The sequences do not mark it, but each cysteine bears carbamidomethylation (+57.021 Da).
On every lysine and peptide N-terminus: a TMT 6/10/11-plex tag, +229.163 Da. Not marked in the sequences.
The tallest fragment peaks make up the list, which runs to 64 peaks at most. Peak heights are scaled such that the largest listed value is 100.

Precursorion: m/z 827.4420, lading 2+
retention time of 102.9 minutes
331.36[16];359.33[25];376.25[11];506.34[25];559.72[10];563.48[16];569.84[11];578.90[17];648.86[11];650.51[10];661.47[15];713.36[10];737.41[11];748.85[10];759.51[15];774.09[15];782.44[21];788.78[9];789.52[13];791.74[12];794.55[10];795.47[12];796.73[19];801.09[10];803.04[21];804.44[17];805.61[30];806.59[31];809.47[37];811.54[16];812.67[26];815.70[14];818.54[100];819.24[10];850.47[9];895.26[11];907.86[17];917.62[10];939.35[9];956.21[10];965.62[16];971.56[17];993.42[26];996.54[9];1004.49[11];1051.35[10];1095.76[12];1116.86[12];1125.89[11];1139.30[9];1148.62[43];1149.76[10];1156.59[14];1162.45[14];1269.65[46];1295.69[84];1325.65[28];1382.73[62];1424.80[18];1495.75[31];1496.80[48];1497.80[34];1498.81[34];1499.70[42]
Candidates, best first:
#1 EFGSSQQYLLPR (0.99)
Calculated monoisotopic mass: 1652.8725 Da
Bonds covered: 9 of 11
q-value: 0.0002
Source protein: Protein phosphatase Slingshot homolog 2 (SSH2, Q76I76)
Species: Homo sapiens
Stretches of unproven order: G3-S4, P11-R12
Identified fragments:
- 359.33: b1
- 506.34: b2
- 661.47: y5
- 737.41: b5
- 789.52: y6
- 818.54: p-H2O 2+
- 917.62: y7
- 993.42: b7
- 1004.49: y8
- 1148.62: y10
- 1149.76: y10 isotope
- 1156.59: b8
- 1269.65: b9
- 1295.69: y11
- 1382.73: b10

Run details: The sample under study is from Homo sapiens. Peptides were generated by digestion with trypsin. Measured on Orbitrap Fusion Lumos (CID). MS2 resolution: low (0.5 m/z tolerance).